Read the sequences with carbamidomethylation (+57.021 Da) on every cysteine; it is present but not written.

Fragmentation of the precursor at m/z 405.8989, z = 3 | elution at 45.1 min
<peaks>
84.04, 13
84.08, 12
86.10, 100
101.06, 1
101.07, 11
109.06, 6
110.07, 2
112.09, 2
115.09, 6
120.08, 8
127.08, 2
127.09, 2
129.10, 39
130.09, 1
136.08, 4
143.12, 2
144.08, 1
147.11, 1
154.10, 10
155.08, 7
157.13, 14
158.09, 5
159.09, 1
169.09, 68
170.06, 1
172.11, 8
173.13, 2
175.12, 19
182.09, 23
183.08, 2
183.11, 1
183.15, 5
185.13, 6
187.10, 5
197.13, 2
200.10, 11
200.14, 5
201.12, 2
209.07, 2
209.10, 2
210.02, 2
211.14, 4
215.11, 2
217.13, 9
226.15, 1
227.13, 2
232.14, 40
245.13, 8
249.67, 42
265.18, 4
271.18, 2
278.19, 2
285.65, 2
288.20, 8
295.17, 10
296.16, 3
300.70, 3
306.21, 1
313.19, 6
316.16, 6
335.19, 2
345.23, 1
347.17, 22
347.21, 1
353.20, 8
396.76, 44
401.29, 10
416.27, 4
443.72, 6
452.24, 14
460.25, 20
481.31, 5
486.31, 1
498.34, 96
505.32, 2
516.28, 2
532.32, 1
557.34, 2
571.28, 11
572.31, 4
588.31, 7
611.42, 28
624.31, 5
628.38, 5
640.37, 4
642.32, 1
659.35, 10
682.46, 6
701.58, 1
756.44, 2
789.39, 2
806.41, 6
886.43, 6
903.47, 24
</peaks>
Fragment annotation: y1+ at 175.12, y2+ at 232.14, y3+ at 347.17, y4+ at 460.25, y5+ at 588.31, y6+ at 659.35, y7+ at 806.41, y8+ at 903.47, y8++ at 452.24, y9++ at 516.28, b2+ at 185.13, b5+ at 557.34, b6+ at 628.38, b7+ at 756.44, y1-NH3+ at 158.09, y2-NH3+ at 215.11, y5-NH3+ at 571.28, y5-H2O++ at 285.65, y6-NH3+ at 642.32, y7-NH3+ at 789.39, y8-NH3+ at 886.43, y8-NH3++ at 443.72, b4-NH3++ at 197.13, a2+ at 157.13, internal-AQL at 313.19, internal-PFA at 316.16, imm(Q-NH3) at 84.04, imm(K-NH3) at 84.08, imm(L/I) at 86.10, imm(Q) at 101.07, imm(R-NH3) at 112.09, imm(F) at 120.08
Match: LAKPFAQLDGR
Match confidence: 99%
Next best: none found
Modifications: none
Elemental formula: C55H90N16O15
Monoisotopic mass: 1214.6772 Da
Mass error: -1.9 ppm
Matched intensity: 41%
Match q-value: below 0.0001
Protein's organism: Amycolatopsis mediterranei
Observed mass: 1214.675 Da
Order not fixed by the main ion series: L1-A2

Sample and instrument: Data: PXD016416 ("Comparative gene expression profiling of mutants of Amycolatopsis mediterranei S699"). Origin (species): Amycolatopsis mediterranei S699. Conditions of this sample: material: cells. Digestion was done with trypsin. Instrument of acquisition: Q Exactive.